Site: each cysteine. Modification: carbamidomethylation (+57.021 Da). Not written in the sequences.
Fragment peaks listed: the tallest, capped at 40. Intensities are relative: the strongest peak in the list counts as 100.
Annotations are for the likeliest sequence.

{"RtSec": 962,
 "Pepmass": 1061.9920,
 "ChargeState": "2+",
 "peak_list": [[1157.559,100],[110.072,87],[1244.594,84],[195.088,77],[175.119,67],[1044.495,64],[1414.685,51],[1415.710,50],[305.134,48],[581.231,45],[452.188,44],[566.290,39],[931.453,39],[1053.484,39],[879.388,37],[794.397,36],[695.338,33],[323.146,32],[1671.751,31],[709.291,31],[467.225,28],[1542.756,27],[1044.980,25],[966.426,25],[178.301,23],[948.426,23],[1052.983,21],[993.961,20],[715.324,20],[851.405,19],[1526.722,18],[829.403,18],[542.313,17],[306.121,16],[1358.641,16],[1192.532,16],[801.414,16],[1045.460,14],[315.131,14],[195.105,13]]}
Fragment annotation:
mz,ion
175.12,y1+
467.23,y3+
566.29,y4+
695.34,y5+
794.40,y6+
931.45,y7+
1157.56,y9+
1244.59,y10+
1414.69,y12+
1542.76,y13+
195.09,b2+
323.15,b3+
452.19,b4+
581.23,b5+
709.29,b6+
879.39,b8+
966.43,b9+
1192.53,b11+
305.13,b3-H2O+
306.12,b3-NH3+
948.43,b9-H2O+
1045.46,b10-H2O+
851.41,a8+
1052.98,p-H2O++
1053.48,p-NH3++
315.13,GQE internal
110.07,imm. H
Possible peptides:
* HGQEEQGLSPEHVEVYER	secure
Molecular formula: C90H135N27O33
Monoisotopic mass: 2121.9716 Da
Mass error: -1.0 ppm
Explained intensity: 77%
Backbone bonds with an ion: 13 of 17
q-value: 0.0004
Species: Homo sapiens
Measured neutral mass: 2121.969 Da

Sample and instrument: Material from Homo sapiens was analysed. The sample: material: sperm; extract: acid-extracted protamines, gel bands of protamine 1 and 2. Proteins were subjected to digestion with trypsin. MS/MS acquired on Orbitrap Fusion Lumos.